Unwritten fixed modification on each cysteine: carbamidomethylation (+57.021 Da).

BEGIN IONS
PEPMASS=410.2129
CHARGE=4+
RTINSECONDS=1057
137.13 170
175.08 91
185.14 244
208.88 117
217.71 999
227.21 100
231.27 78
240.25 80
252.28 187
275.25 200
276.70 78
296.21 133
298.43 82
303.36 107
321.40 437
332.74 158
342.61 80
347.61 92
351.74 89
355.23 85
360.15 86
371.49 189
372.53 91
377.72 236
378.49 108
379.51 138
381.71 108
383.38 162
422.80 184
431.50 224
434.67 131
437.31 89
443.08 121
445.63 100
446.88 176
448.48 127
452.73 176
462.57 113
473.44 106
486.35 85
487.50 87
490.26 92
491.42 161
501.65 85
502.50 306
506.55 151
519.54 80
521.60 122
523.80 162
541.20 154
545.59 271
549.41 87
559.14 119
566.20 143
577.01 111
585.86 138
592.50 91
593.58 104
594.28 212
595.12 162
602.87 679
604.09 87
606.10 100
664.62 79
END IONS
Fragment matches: 185.14 is y1 | 217.71 is y3^2 | 252.28 is b2 | 321.40 is y2 | 431.50 is b7^2 | 446.88 is y7^2 | 490.26 is b4 | 545.59 is b9^2 | 549.41 is y4 | 602.87 is b10^2 | 664.62 is y5
Best hit: NHTHQQDIDDLK[+8.0142]R[+10.0083] (99%)
Mods: a heavy SILAC label on K12 and a heavy SILAC label on R13
Chemical formula: C54[13C]12H106N18[15N]6O24
Calculated mass: 1636.8036 Da
Precursor error: +11.5 ppm
Matched intensity: 34%
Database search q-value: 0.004
Organism: Mus musculus
Residues whose order the peaks leave open: N1-H2, T3-H4

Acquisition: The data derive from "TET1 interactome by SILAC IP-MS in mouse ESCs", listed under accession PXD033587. Sample from Mus musculus. Experimental condition: material: embryonic stem cells; silac mix: empty vector IP (light) vs Tet1 FLAG IP (heavy). The peptides come from proteins digested with trypsin. Fragmentation by CID; spectra measured on LTQ Orbitrap Velos. Expect fragment mass errors of up to 0.5 m/z.